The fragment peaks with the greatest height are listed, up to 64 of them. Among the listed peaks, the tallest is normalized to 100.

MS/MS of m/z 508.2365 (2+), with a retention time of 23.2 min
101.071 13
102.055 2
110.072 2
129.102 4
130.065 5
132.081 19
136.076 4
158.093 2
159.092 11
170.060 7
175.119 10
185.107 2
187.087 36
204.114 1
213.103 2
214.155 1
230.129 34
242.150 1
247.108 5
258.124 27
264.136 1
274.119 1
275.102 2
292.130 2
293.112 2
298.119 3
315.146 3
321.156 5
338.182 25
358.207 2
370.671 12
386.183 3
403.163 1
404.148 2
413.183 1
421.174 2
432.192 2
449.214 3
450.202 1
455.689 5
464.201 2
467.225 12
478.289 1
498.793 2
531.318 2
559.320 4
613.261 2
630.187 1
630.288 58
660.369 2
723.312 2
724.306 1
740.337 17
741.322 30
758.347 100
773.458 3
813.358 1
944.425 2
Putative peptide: AWQYEYR
ID confidence: 99%
Other candidates: none
Mods: none
Chemical formula: C48H62N12O13
Intensity explained: 76%
Bonds covered: 6 of 6
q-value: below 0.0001
Source protein: Large ribosomal subunit protein bL20 (rplT, B2ULJ1)
Protein positions: 42-48
Protein's organism: Akkermansia muciniphila
Order not fixed by the main ion series: none
Fragment ions: 101.07 [Imm-Q]; 102.06 [Imm-E]; 136.08 [Imm-Y]; 158.09 [y(1)-NH3]; 159.09 [Imm-W]; 175.12 [y(1)]; 230.13 [a(2)]; 258.12 [b(2)]; 264.14 [int. QY-CO]; 275.10 [int. YE-H2O]; 292.13 [int. QY]; 293.11 [int. YE]; 315.15 [int. WQ]; 321.16 [y(2)-NH3]; 338.18 [y(2)]; 370.67 [y(5)-H2O 2+]; 386.18 [b(3)]; 403.16 [int. QYE-H2O]; 421.17 [int. QYE]; 449.21 [y(3)-H2O]; 450.20 [y(3)-NH3]; 464.20 [y(6)-NH3 2+]; 467.23 [y(3)]; 613.26 [y(4)-NH3]; 630.29 [y(4)]; 740.34 [y(5)-H2O]; 741.32 [y(5)-NH3]; 758.35 [y(5)]; 944.43 [y(6)]

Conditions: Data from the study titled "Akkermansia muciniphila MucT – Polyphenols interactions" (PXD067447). Sample from Akkermansia muciniphila ATCC BAA-835. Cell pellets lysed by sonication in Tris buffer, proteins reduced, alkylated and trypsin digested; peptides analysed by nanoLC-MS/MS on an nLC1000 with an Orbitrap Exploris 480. Sample details: strain: MucT (ATCC BAA-835); material: cells; medium: basal medium; treatment: vehicle control; time: 12 h. Protein digestion was performed with trypsin. The spectra come from Orbitrap Exploris 480, and fragmentation was by HCD.